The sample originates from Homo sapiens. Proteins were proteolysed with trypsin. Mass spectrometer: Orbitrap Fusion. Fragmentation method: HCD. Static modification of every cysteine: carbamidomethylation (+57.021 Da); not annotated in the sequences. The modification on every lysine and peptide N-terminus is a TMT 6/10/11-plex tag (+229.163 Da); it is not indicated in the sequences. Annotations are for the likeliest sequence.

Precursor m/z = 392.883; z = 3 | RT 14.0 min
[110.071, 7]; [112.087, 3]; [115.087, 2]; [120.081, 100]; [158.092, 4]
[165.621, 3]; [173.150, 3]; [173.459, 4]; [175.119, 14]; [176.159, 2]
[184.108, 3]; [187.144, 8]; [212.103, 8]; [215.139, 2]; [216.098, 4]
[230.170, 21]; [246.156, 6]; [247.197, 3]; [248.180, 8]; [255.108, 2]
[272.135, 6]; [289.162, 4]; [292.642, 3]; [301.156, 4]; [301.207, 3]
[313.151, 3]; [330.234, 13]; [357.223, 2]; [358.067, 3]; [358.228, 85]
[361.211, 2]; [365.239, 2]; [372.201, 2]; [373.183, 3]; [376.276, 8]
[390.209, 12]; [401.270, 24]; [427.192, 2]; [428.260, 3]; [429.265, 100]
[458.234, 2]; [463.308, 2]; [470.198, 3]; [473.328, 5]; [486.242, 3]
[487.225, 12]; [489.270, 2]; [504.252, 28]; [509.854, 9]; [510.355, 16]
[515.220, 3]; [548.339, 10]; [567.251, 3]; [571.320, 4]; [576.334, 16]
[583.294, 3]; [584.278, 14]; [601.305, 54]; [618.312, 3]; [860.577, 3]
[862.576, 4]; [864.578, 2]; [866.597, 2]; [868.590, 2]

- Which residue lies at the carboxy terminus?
  R, that is, arginine.

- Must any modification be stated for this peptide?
  No modification to report.

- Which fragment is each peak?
  175.119 = y1, 289.162 = y2, 390.209 = y3, 504.252 = y4, 601.305 = y5, 301.156 = y5^2, 358.228 = b1, 429.265 = b2, 576.334 = b3, 158.092 = y1-NH3, 272.135 = y2-NH3, 372.201 = y3-H2O, 373.183 = y3-NH3, 486.242 = y4-H2O, 487.225 = y4-NH3, 583.294 = y5-H2O, 584.278 = y5-NH3, 292.642 = y5-NH3^2, 330.234 = a1, 401.270 = a2, 548.339 = a3, 184.108 = internal PN-CO, 212.103 = internal PN, 216.098 = internal NT, 313.151 = internal PNT, 427.192 = internal PNTN, 112.087 = R-NH3 immonium, 120.081 = F immonium, 230.170 = cleaved tag

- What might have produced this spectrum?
  QAFPNTNR
Conf.: firm, 99%
Lower-ranked matches: nothing close

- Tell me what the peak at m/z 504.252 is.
  m/z 504.252 is identified as y4, representing the last 4 residues (NTNR), charge 1+.

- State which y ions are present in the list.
  y1, y2, y3, y4 and y5.

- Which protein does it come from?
  Elongation factor 1-gamma (EEF1G, P26641), residues 182 to 189.

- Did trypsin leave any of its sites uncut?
  The peptide contains none.